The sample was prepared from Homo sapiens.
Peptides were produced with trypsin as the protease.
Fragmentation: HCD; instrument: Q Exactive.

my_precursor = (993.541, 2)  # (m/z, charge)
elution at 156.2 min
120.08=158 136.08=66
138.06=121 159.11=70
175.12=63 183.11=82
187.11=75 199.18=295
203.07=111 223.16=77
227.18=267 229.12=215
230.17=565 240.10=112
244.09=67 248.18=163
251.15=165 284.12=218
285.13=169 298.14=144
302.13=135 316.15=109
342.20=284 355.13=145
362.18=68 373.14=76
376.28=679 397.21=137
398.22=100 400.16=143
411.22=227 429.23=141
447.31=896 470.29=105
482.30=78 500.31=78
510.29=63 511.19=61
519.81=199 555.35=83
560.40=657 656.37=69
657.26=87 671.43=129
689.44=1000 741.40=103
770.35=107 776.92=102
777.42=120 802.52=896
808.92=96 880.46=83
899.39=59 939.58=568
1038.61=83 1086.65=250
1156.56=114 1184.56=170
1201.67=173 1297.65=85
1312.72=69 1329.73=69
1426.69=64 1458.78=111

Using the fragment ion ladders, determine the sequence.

Given a precursor m/z of 993.541 and a charge of 2+, the neutral mass equals 1985.067 Da.

Series: y; read from: C-terminus; start: water plus a proton (19.018):
y1 376.28: +357.26 = K(+229.16)
y2 447.31: +71.03 = A
y3 560.40: +113.09 = L/I
y4 689.44: +129.04 = E
y5 802.52: +113.08 = L/I
y6 939.58: +137.06 = H
y7 1086.65: +147.07 = F
y8 1201.67: +115.02 = D
y9 1329.73: +128.06 = Q
y10 1458.78: +129.05 = E
What remains between the final y ion and the whole peptide (MH+)? 527.29 = an open gap

b series read N-terminus first; origin at a proton (1.007):
b2 227.18: +226.17 = a mass that would fit L/I + L/I
b3 342.20: +115.02 = D
b4 429.23: +87.03 = S
b? 1184.56: +755.33 = an open gap
b? 1297.65: +113.09 = L/I
b? 1426.69: +129.04 = E
Step from the final b ion to the whole peptide (MH+ - H2O): 541.37 = an open gap

Across the two ladders, b 429.23 to the complement of y 1458.78: 99.07 = V

These steps get as far as (226.17 Da)DSVEQDFHLELAK[+229.1629], leaving the gaps open. Leu and Ile weigh the same, so both are written L.

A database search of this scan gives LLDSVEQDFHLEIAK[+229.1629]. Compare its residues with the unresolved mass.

226.17: LL, 226.168 by calculation
Whole peptide: calculated 1985.067 Da, measured 1985.067.

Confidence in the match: 99%
Peak assignments:
120.08: immonium F
159.11: SV-28 internal
187.11: SV internal
199.18: a2
203.07: DS internal
223.16: HL-28 internal
227.18: b2
229.12: LD internal
230.17: intact tag
244.09: QD internal
251.15: HL internal
284.12: DSV-18 internal
285.13: FH internal
298.14: LDS-18 internal
302.13: DSV internal
316.15: LDS internal
342.20: b3
355.13: EQD-18 internal
373.14: EQD internal
376.28: y1
398.22: FHL internal
400.16: DFH internal
411.22: b4-18
429.23: b4
447.31: y2
510.29: b5-18
560.40: y3
656.37: y9-18(2+)
671.43: y4-18
689.44: y4
802.52: y5
880.46: y13(2+)
939.58: y6
1086.65: y7
1156.56: a10
1184.56: b10
1201.67: y8
1297.65: b11
1312.72: y9-17
1329.73: y9
1426.69: b12
1458.78: y10